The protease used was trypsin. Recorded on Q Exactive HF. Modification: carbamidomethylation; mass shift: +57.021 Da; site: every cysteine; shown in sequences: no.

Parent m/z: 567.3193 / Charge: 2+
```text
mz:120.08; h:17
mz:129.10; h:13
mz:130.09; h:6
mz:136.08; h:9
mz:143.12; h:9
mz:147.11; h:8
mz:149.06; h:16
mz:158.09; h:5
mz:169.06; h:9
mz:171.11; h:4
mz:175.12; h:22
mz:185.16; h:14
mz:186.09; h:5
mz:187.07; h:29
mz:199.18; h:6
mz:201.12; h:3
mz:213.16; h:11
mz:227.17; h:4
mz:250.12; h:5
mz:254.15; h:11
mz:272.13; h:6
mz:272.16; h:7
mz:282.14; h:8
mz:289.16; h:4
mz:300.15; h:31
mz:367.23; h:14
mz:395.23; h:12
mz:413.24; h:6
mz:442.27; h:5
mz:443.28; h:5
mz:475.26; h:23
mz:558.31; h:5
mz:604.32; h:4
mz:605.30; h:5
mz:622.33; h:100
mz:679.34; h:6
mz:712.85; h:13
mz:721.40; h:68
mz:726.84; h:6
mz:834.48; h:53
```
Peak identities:
175.12: y1+ +R
289.16: y2+ +N
475.26: y4+ +SV
622.33: y5+ +F
721.40: y6+ +V
834.48: y7+ +L
187.07: b2+ +EG
300.15: b3+ +I
413.24: b4+ +L
158.09: y1-NH3+
272.13: y2-NH3+
604.32: y5-H2O+
605.30: y5-NH3+
169.06: b2-H2O+
282.14: b3-H2O+
395.23: b4-H2O+
272.16: a3+
558.31: precursor-H2O++
143.12: int GI-CO
171.11: int GI
185.16: int LV-CO
199.18: int IL-CO
213.16: int LV
227.17: int IL
120.08: imm. F
Peptide call: EGILVFSVNR
Certainty: 99%
Lower-ranked matches: none found
Theoretical neutral mass: 1132.6241 Da | Explained intensity: 79% | Cleavages seen: 7 of 9 | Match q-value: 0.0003 | Order not fixed by the main ion series: E1-G2, S7-V8